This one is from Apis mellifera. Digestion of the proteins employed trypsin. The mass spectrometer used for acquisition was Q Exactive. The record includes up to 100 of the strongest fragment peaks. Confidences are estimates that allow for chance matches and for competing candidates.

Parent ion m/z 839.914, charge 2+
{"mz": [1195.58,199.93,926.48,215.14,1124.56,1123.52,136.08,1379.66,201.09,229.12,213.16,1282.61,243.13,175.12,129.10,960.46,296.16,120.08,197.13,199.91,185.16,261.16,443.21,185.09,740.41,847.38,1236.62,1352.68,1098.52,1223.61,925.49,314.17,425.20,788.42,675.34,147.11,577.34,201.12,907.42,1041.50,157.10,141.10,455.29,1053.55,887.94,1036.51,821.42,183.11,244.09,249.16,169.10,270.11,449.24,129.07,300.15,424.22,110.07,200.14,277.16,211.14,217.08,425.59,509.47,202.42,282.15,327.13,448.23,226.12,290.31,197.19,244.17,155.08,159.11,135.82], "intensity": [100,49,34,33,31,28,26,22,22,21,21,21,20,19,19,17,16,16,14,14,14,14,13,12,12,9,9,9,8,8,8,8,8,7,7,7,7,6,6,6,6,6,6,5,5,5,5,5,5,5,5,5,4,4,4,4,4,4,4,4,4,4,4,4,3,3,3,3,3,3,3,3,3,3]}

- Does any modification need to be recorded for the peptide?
  The answer is no.

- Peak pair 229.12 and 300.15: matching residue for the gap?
  gap=71.03; residue=alanine (A); residue mass=71.04

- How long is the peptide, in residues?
  The peptide has 15 residues.

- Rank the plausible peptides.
  #1 IDAPSPGDWYAIAFR [99%]

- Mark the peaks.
  - 120.08: immonium F
- 136.08: immonium Y
- 175.12: y1
- 201.12: a2
- 229.12: b2
- 270.11: int(PGD)
- 282.15: b3-H2O
- 300.15: b3
- 577.34: y5
- 740.41: y6
- 926.48: y7
- 1041.50: y8
- 1098.52: y9
- 1195.58: y10
- 1282.61: y11
- 1379.66: y12

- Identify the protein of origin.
  Transmembrane protein 8B (LOC551619, A0A7M7L2N1), residues 125 to 139.

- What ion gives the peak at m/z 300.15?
  m/z 300.15: b3, the first 3 residues (IDA), charge 1+.